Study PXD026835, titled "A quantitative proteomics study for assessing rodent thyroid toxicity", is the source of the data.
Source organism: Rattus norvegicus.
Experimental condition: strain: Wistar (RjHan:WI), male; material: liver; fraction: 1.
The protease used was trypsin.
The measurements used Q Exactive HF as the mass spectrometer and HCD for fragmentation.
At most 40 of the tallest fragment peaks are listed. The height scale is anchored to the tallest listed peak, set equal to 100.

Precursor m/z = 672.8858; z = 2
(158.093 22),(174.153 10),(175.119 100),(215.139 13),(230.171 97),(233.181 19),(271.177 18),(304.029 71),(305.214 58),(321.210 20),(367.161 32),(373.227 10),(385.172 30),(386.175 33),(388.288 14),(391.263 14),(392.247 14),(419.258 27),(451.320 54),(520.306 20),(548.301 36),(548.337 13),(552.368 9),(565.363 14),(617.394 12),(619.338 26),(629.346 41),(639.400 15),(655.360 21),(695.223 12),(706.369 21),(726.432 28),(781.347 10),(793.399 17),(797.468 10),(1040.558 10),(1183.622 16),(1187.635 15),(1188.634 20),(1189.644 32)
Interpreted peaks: y1 (451.320), y2 (552.368), y3 (639.400), y4 (726.432), y5 (797.468), b1 (419.258), b2 (548.301), b3 (619.338), b4 (706.369), b5 (793.399), a1 (391.263), a2 (520.306), whole tag (305.214)
Sequences that fit:
#1 (+304.21)-NEASSTK(+304.21) 99%
Molecular formula: C44[13C]14H99N11[15N]4O20; Mass error: +2.1 ppm; Bond coverage: 6 of 6; Organism: Rattus norvegicus; Precursor neutral mass: 1343.757 Da